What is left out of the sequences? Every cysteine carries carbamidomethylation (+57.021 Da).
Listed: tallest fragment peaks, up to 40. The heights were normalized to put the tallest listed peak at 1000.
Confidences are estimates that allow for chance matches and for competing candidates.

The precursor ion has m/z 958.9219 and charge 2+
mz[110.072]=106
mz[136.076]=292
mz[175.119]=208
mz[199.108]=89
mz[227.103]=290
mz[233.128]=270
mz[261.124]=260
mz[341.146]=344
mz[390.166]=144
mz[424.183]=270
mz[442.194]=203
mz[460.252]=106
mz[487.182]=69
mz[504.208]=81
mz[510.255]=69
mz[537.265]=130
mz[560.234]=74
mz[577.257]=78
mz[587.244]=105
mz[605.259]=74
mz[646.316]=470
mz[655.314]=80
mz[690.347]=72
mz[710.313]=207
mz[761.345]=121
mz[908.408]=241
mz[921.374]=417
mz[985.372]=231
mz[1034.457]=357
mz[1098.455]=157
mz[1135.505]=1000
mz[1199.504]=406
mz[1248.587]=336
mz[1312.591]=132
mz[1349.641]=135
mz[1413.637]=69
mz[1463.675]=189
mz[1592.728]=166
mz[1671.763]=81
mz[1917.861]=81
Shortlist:
- YPENTITLCDGETTM[Oxidation]R (almost certain)
Mods: oxidation on M15; Precursor mass error: +0.0 ppm; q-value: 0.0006; Observed mass: 1915.829 Da
Annotation: 136.08 imm. Y, 175.12 y1, 233.13 a2, 261.12 b2, 341.15 int PEN, 390.17 b3, 442.19 int PENT, 460.25 y4-64, 487.18 b4-17, 504.21 b4, 587.24 b5-18, 605.26 b5, 646.32 y6-64, 710.31 y6, 761.35 y7-64, 921.37 y8-64, 985.37 y8, 1034.46 y9-64, 1098.46 y9, 1135.51 y10-64, 1199.50 y10, 1248.59 y11-64, 1312.59 y11, 1349.64 y12-64, 1413.64 y12, 1463.68 y13-64, 1592.73 y14-64

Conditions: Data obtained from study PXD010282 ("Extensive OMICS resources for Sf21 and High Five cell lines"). Species in the dataset: Spodoptera frugiperda and Trichoplusia ni. The sample: strain: Sf21; material: cells; extract: tryptic peptides, high pH reversed-phase prefractionated; method: MaxQuant Andromeda peak list, HCD FTMS. Protein digestion was performed with trypsin. Where isotope peaks gave a fragment's charge, it was converted to its singly charged m/z.